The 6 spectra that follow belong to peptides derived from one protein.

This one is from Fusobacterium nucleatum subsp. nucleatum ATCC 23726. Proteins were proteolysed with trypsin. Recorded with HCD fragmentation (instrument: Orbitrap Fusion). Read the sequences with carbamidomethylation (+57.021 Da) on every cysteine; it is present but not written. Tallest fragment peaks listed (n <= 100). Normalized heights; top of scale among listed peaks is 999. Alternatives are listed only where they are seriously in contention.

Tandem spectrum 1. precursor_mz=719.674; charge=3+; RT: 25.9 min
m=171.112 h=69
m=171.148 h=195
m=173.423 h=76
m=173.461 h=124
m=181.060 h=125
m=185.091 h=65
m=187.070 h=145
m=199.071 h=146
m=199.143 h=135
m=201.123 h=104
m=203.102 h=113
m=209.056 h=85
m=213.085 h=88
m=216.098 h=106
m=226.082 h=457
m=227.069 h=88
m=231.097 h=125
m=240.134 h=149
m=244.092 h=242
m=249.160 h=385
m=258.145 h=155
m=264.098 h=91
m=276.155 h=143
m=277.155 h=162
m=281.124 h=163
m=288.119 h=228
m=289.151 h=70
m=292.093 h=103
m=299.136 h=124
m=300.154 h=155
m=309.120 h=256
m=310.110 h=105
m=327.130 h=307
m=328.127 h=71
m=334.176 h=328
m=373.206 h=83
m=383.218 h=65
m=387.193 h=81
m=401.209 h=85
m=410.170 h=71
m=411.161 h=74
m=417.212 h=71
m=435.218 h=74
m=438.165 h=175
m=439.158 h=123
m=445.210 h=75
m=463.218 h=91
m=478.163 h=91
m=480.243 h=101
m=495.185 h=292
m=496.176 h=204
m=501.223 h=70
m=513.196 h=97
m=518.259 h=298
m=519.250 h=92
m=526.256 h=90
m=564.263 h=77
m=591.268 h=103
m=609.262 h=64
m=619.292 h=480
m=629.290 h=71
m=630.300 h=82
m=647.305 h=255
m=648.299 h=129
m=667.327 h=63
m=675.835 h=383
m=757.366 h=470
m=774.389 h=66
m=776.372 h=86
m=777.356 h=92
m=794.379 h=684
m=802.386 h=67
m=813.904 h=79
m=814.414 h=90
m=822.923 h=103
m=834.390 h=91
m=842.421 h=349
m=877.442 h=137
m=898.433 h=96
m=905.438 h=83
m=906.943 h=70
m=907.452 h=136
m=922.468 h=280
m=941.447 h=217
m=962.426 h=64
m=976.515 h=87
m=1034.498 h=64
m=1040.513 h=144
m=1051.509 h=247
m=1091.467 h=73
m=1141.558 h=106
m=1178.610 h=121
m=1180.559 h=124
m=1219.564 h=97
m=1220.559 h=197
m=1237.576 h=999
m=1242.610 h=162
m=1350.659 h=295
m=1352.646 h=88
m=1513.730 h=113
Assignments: 171.112 is internal GL, 203.102 is internal TE-CO, 216.098 is a2, 226.082 is b2-H2O, 227.069 is b2-NH3, 231.097 is internal TE, 244.092 is b2, 249.160 is internal LY-CO, 258.145 is y2-H2O, 276.155 is y2, 277.155 is internal LY, 288.119 is internal TEG, 327.130 is b3-H2O, 334.176 is internal GLY, 387.193 is y3-NH3, 463.218 is internal EGLY, 513.196 is b5-H2O, 518.259 is y4, 526.256 is y8++, 619.292 is y10++, 629.290 is y5-H2O, 647.305 is y5, 667.327 is y11-NH3++, 675.835 is y11++, 757.366 is y12++, 776.372 is y6-H2O, 777.356 is y6-NH3, 794.379 is y6, 813.904 is y13++, 814.414 is y13++ iso1, 842.421 is y14++, 898.433 is y15-NH3++, 905.438 is y7-NH3, 906.943 is y15++, 907.452 is y15++ iso1, 922.468 is y7, 941.447 is b16++, 1034.498 is y8-NH3, 1051.509 is y8, 1180.559 is y9, 1219.564 is y10-H2O, 1220.559 is y10-NH3, 1237.576 is y10, 1350.659 is y11, 1513.730 is y12
Candidate peptides: {"ENTEGLYIGEEKFENQEK": 0.99}

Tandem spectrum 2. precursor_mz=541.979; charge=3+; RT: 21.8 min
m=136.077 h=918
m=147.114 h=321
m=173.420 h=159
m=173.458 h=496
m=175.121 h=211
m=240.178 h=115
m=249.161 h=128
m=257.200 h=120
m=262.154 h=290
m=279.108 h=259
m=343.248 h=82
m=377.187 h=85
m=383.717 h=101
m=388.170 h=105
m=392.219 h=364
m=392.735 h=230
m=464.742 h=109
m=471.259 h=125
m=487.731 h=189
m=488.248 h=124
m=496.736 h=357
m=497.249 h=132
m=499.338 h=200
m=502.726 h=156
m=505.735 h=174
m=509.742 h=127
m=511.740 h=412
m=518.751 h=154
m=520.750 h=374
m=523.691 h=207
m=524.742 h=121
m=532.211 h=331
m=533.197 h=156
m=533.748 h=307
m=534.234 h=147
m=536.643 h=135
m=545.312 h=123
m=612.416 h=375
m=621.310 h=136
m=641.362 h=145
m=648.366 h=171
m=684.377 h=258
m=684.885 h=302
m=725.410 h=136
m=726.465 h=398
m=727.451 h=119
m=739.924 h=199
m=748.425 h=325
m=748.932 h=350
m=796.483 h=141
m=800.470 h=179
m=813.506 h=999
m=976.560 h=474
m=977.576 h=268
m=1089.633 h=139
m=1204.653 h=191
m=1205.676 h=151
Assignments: 136.077 is Y immonium, 147.114 is y1, 257.200 is b2, 499.338 is y4, 612.416 is y5, 641.362 is b10++, 648.366 is b5, 684.377 is y11++, 726.465 is y6, 748.425 is y12++, 748.932 is y12++ iso1, 796.483 is y7-NH3, 813.506 is y7, 976.560 is y8, 1089.633 is y9, 1204.653 is y10
Candidate peptides: {"KKYDLYSNIRPVK": 0.99}

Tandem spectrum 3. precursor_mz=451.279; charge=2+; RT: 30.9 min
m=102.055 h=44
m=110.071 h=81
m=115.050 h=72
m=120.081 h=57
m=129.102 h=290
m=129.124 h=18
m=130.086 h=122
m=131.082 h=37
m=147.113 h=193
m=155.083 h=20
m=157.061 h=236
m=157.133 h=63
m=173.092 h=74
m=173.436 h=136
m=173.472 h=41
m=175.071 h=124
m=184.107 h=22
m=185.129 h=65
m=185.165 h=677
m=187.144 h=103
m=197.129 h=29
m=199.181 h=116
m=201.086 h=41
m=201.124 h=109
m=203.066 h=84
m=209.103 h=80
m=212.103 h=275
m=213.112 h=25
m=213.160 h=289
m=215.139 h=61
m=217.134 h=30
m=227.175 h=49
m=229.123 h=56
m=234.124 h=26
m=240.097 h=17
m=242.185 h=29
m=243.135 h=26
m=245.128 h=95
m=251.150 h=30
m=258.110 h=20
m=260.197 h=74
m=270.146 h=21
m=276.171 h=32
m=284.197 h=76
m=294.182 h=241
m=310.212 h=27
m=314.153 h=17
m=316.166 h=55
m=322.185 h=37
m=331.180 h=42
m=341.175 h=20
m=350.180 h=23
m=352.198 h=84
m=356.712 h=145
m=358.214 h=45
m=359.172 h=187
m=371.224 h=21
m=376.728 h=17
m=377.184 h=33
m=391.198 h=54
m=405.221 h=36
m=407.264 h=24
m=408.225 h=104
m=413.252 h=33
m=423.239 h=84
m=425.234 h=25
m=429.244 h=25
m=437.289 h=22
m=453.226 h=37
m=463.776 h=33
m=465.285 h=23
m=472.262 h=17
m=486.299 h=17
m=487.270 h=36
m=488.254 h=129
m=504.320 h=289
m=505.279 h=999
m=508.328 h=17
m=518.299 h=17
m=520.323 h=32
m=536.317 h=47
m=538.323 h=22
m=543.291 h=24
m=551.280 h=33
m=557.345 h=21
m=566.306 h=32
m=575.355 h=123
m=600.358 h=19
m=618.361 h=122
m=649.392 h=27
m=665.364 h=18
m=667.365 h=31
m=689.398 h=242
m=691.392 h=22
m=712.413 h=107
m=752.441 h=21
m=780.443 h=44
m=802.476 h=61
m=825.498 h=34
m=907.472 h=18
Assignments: 120.081 is F immonium, 129.102 is y1-H2O, 130.086 is y1-NH3, 147.113 is y1, 157.133 is internal LA-CO, 184.107 is internal PN-CO, 185.129 is internal LA, 185.165 is a2, 212.103 is internal PN, 213.160 is b2, 276.171 is y2-H2O, 284.197 is b3, 294.182 is y2, 359.172 is internal PNF, 391.198 is y3-NH3, 408.225 is y3, 488.254 is y4-NH3, 505.279 is y4, 618.361 is y5, 689.398 is y6, 802.476 is y7
Candidate peptides: {"VLALPNFK": 0.99}
Likely co-fragmented peptide: SDIITLHAPFIK (3+), giving 203.066 is b2, 260.197 is y2, 407.264 is y3, 504.320 is y4, 575.355 is y5, 712.413 is y6, 825.498 is y7

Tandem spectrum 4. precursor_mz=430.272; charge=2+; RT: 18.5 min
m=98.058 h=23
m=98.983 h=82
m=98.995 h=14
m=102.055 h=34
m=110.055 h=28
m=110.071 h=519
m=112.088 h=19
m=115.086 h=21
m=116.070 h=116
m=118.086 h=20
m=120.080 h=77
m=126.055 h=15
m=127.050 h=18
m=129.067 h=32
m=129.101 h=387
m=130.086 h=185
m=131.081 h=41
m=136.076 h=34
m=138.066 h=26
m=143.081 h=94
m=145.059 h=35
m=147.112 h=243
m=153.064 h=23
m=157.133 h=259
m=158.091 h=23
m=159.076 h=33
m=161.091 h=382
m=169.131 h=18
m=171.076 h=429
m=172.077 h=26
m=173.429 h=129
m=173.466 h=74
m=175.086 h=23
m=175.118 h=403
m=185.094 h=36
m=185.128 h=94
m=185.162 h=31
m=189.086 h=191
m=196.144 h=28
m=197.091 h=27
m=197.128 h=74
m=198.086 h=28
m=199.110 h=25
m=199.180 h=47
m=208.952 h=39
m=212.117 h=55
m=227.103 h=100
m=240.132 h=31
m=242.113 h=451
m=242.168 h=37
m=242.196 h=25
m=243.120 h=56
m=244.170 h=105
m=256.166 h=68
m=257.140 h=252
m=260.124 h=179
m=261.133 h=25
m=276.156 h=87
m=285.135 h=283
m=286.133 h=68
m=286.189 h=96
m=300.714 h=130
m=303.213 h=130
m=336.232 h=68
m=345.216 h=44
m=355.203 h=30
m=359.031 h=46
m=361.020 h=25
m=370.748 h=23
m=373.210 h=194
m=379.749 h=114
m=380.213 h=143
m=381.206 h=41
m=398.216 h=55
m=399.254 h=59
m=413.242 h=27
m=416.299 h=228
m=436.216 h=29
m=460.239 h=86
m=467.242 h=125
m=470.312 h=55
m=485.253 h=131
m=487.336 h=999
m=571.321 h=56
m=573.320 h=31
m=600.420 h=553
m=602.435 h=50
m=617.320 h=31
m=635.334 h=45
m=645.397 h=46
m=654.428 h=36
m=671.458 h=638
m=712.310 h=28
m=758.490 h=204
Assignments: 112.088 is R-NH3 immonium, 131.081 is internal SA-CO, 157.133 is internal AI-CO, 158.091 is y1-NH3, 159.076 is internal SA, 161.091 is a2, 171.076 is b2-H2O, 172.077 is b2-H2O iso1, 175.118 is y1, 185.128 is internal AI, 189.086 is b2, 242.113 is b3-H2O, 244.170 is y4++, 256.166 is internal AIA, 260.124 is b3, 286.189 is y2-NH3, 300.714 is y5++, 303.213 is y2, 336.232 is y6++, 345.216 is a4, 373.210 is b4, 379.749 is y7++, 416.299 is y3, 470.312 is y4-NH3, 487.336 is y4, 600.420 is y5, 654.428 is y6-NH3, 671.458 is y6, 758.490 is y7
Candidate peptides: {"TSAIAIKR": 0.99}

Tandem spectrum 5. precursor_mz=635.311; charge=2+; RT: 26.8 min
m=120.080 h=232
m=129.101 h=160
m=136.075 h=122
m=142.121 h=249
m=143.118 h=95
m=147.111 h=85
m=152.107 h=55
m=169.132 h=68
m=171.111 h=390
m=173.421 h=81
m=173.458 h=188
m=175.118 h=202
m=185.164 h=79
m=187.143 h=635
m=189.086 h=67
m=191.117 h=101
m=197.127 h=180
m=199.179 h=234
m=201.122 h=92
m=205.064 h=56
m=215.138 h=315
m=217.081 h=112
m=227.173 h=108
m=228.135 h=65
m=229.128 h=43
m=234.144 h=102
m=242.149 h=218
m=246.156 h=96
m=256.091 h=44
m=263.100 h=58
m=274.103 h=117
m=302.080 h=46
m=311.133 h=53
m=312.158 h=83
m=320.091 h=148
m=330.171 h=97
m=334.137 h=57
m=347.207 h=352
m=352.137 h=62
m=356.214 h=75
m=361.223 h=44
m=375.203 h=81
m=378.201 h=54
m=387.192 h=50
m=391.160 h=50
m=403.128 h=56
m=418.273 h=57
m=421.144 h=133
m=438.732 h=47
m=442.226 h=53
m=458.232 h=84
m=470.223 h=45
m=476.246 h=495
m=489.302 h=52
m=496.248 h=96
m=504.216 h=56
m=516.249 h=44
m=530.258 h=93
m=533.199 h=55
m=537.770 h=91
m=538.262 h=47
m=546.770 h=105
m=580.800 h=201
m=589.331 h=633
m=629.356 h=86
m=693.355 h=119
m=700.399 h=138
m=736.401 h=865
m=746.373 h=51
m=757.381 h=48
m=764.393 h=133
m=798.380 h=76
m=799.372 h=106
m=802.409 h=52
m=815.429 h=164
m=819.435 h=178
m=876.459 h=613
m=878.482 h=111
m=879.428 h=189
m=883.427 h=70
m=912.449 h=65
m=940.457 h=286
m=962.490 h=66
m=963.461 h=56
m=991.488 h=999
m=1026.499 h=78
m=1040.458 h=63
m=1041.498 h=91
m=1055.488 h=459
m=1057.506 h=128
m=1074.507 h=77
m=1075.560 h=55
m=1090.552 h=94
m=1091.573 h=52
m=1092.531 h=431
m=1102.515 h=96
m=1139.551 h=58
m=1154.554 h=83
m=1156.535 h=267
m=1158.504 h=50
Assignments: 120.080 is F immonium, 175.118 is y1, 187.143 is a2, 197.127 is b2-H2O, 215.138 is b2, 229.128 is y2-NH3, 246.156 is y2, 256.091 is internal TDG-H2O, 274.103 is internal TDG, 312.158 is b3-H2O, 320.091 is internal DGM[Oxidation], 330.171 is b3, 347.207 is y3, 387.192 is b4, 442.226 is y7++, 458.232 is y4-H2O, 470.223 is b5-CH4SO, 476.246 is y4, 589.331 is y5, 736.401 is y6, 819.435 is y7-CH4SO, 876.459 is y8-CH4SO, 883.427 is y7, 940.457 is y8, 991.488 is y9-CH4SO, 1055.488 is y9, 1092.531 is y10-CH4SO, 1156.535 is y10
Candidate peptides: {"ITDGM[Oxidation]FLETAR": 0.99}

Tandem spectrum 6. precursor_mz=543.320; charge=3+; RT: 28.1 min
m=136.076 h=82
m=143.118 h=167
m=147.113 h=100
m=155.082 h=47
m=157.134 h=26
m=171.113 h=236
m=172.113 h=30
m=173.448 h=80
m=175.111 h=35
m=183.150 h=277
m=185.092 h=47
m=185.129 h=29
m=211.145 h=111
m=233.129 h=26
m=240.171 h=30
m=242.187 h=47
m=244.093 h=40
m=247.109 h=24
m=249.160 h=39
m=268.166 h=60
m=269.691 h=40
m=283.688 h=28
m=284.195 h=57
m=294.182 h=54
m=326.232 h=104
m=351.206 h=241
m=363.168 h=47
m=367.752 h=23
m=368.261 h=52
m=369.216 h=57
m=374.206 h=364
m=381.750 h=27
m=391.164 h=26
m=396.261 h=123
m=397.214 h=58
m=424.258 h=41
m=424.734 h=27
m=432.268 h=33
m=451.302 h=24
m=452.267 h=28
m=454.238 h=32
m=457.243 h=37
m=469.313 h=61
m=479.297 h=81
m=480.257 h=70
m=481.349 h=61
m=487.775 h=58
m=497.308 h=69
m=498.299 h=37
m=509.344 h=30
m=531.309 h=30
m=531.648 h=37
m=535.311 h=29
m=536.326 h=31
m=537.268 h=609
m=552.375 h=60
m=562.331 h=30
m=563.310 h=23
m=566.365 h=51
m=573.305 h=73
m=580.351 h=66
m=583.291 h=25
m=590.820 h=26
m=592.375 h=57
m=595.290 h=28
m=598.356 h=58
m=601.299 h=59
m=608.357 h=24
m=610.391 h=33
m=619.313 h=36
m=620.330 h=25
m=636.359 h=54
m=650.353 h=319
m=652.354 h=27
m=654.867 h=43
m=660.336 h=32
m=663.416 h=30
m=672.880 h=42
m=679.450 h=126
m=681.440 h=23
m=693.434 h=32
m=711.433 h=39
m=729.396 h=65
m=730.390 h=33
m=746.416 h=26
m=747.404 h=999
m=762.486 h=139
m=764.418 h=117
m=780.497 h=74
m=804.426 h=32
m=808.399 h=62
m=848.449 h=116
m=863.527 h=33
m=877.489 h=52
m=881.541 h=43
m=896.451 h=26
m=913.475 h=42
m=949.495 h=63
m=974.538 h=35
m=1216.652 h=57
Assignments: 143.118 is a2, 147.113 is y1, 155.082 is internal GP, 157.134 is internal AI-CO, 171.113 is b2, 183.150 is internal PI-CO, 185.129 is internal AI, 211.145 is internal PI, 242.187 is internal IK, 244.093 is internal GEG, 268.166 is internal GPI, 283.688 is b6++, 284.195 is b3, 294.182 is y2, 351.206 is y3, 369.216 is internal GPIT, 374.206 is y7++, 381.750 is b8-H2O++, 391.164 is internal GEGF, 396.261 is internal IKGP, 424.734 is y8++, 432.268 is b9-H2O++, 451.302 is b5-H2O, 469.313 is b5, 537.268 is y5, 566.365 is b6, 601.299 is internal PIGEGF, 650.353 is y6, 672.880 is y13++, 679.450 is b7, 729.396 is y7-H2O, 730.390 is y7-NH3, 747.404 is y7, 762.486 is b8-H2O, 780.497 is b8, 848.449 is y8, 863.527 is b9-H2O, 881.541 is b9, 949.495 is y9, 1216.652 is y12
Candidate peptides: {"VAIKGPITTPIGEGFK": 0.99}

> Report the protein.
Putative isocitrate dehydrogenase, NAD-dependent (icd, D5RBR5).

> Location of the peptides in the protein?
VAIKGPITTPIGEGFK (63-78), KKYDLYSNIRPVK (86-98), ENTEGLYIGEEKFENQEK (117-134), TSAIAIKR (135-142), ITDGMFLETAR (178-188), VLALPNFK (305-312).

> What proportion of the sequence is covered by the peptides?
They account for 74 of the protein's 333 residues (22%).